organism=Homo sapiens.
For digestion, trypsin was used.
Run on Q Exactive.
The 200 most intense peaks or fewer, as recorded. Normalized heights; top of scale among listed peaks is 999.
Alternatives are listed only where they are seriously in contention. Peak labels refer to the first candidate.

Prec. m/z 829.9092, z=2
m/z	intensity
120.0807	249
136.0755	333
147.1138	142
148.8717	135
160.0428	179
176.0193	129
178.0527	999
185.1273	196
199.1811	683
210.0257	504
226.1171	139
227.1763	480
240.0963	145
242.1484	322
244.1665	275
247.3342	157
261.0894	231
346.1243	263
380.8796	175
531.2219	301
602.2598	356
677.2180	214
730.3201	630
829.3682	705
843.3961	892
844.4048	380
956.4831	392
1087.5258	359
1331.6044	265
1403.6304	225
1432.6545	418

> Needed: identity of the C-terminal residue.
R, that is, arginine.

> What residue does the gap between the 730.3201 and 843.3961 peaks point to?
The distance between the peaks is 113.0760, which fits the residue mass of leucine or isoleucine (L/I), 113.0841.

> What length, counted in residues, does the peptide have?
14 residues in total.

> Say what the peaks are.
m/z 185.1273: y1
m/z 242.1484: y2
m/z 531.2219: y4
m/z 602.2598: y5
m/z 730.3201: y6
m/z 843.3961: y7
m/z 956.4831: y8
m/z 1087.5258: y9
m/z 1331.6044: y11
m/z 1432.6545: y12
m/z 227.1763: b2
m/z 199.1811: a2
m/z 261.0894: int. EM
m/z 346.1243: int. TDE
m/z 844.4048: y7 iso1

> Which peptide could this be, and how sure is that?
ILTDEMLLQAC(+57.02)EGR(+10.01) [99%]